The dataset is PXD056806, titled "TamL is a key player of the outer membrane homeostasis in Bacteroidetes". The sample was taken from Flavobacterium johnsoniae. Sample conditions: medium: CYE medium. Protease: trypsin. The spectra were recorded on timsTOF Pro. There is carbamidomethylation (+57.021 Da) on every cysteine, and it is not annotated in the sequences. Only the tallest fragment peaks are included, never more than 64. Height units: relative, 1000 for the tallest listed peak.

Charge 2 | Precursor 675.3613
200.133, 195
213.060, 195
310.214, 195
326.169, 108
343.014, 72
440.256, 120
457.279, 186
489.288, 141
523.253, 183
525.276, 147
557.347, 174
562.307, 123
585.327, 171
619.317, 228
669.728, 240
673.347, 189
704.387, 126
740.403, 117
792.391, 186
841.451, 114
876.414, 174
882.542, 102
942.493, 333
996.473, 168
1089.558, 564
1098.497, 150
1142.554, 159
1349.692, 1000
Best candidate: IFFDELQNPVK
Certainty: 99%
Theoretical neutral mass: 1348.7027 Da | Precursor mass error: +4.0 ppm | Backbone bonds with an ion: 5 of 10 | Protein: histidine kinase (SAMN05444388_104224, A0A1M5MM43) | Residues: 683-693 | Protein's organism: Flavobacterium johnsoniae | Order taken from the database: I1-F2, E5-L6, N8-K11
Fragment assignments:
y4-NH3 440.26
y4 457.28
b4 523.25
y5 585.33
b7-NH3 876.41
y8 942.49
y9 1089.56